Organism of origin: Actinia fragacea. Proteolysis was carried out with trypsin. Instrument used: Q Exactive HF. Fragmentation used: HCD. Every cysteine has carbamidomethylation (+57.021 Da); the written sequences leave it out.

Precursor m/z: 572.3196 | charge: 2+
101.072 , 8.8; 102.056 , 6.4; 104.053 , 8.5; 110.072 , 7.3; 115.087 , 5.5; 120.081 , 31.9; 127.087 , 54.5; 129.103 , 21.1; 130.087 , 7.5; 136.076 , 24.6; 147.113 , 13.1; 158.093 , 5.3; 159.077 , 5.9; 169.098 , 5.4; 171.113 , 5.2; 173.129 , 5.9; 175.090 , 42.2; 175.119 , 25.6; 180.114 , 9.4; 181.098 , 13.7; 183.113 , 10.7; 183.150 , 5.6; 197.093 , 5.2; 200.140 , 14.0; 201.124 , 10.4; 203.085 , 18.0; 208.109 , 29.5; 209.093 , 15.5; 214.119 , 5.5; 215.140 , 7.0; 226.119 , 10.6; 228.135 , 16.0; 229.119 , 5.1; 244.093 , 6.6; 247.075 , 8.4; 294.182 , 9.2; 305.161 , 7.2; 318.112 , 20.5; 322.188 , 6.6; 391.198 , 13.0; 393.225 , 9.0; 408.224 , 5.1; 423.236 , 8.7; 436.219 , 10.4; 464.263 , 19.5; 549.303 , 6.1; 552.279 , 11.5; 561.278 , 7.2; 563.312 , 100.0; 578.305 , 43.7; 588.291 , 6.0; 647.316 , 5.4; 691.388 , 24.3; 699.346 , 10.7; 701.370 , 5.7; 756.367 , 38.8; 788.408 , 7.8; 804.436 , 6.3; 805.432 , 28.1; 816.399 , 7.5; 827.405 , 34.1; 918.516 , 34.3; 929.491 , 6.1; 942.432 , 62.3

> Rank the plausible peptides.
QPLNINAAFR
Conf.: very high, 99%

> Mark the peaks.
- 175.119: y1
- 322.188: y2
- 393.225: y3
- 464.263: y4
- 578.305: y5
- 691.388: y6
- 805.432: y7
- 918.516: y8
- 226.119: b2
- 158.093: y1-17
- 305.161: y2-17
- 561.278: y5-17
- 788.408: y7-17
- 208.109: b2-18
- 209.093: b2-17
- 436.219: b4-17
- 549.303: b5-17
- 804.436: b8-18
- 101.072: a1
- 563.312: precursor-18^2
- 200.140: LN-28 internal
- 228.135: LN internal
- 120.081: immonium F

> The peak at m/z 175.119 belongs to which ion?
The m/z 175.119 peak is y1, meaning the last residue (R), charge 1+.